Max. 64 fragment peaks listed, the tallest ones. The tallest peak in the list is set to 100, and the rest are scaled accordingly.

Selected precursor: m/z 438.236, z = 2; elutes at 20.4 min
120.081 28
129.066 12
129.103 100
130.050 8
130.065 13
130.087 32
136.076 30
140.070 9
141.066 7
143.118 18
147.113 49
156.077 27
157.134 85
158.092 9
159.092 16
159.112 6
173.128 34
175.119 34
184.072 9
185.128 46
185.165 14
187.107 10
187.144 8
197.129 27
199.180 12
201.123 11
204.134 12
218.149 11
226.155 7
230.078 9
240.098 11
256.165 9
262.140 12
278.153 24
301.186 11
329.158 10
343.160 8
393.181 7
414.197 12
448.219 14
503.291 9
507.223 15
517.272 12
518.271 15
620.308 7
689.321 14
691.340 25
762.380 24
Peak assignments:
147.113,y1+ +K
278.153,y2+ +M
393.181,y3+ +D
507.223,y4+ +N
620.308,y5+ +I
691.340,y6+ +A
762.380,y7+ +A
185.128,b2+ +IA
256.165,b3+ +A
129.103,y1-H2O+
130.087,y1-NH3+
157.134,a2+
343.160,internal IND
414.197,internal AIND
First choice: IAAINDMK [0.99]
Modified residues: none; Theoretical neutral mass: 874.4582 Da; Share of listed intensity explained: 47%; Bond coverage: 7 of 7; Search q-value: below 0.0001; From protein: Mitochondrial pyruvate carrier 1 (Mpc1, P63030); Residues: 38-45; Organism: Mus musculus; Neutral mass: 874.457 Da; Specificity: one end was not made by the enzyme

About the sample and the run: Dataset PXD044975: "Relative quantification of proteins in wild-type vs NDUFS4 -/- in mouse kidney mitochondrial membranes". Derived from Mus musculus. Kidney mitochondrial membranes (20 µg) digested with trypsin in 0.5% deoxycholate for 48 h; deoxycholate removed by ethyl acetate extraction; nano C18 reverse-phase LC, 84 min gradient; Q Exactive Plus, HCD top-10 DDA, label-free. Conditions of this sample: material: kidney mitochondrial membranes; genotype: wild type; health: healthy; time: age 4-5 weeks. enzyme=trypsin. Dissociation method: HCD.